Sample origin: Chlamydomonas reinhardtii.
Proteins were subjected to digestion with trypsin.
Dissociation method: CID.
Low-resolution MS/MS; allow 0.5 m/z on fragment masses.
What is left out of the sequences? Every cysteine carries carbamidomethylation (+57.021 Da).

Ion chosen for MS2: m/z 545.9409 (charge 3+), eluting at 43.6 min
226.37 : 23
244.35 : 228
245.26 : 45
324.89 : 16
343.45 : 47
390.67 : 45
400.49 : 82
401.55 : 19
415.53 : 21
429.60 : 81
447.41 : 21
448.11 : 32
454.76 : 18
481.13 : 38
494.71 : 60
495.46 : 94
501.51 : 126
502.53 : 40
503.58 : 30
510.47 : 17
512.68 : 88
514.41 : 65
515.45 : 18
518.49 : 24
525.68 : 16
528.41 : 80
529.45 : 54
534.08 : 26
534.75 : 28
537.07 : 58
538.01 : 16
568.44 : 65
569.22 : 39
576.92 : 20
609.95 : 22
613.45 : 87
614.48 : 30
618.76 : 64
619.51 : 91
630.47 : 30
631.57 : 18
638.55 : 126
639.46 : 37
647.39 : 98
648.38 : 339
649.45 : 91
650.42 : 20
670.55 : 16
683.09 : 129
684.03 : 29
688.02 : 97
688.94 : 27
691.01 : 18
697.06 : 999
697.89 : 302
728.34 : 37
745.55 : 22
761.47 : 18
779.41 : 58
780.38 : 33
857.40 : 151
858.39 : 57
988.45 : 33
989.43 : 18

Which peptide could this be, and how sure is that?
REEVVDEMFTGVPK, probability 99%

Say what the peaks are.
[(226.37, "y2-H2O"), (244.35, "y2"), (343.45, "y3"), (400.49, "y4"), (401.55, "y4 isotope"), (429.60, "b7++"), (501.51, "y5"), (502.53, "y5 isotope"), (512.68, "y9++"), (514.41, "b4"), (515.45, "b4 isotope"), (568.44, "b9++"), (613.45, "b5"), (614.48, "b5 isotope"), (630.47, "y6-H2O"), (638.55, "b11-H2O++"), (647.39, "b11++"), (648.38, "y6"), (649.45, "y6 isotope"), (688.02, "b12-H2O++"), (697.06, "b12++"), (728.34, "b6"), (745.55, "b13++"), (779.41, "y7"), (780.38, "y7 isotope"), (857.40, "b7"), (858.39, "b7 isotope"), (988.45, "b8"), (989.43, "b8 isotope")]

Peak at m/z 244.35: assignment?
mz=244.35; ion=y2; description=the last 2 residues (PK), charge 1+

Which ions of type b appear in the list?
b4, b5, b6, b7, b8, b9, b11, b12 and b13.

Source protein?
Uncharacterized protein (CHLRE_11g478800v5, A0A2K3D8I4), residues 372 to 385.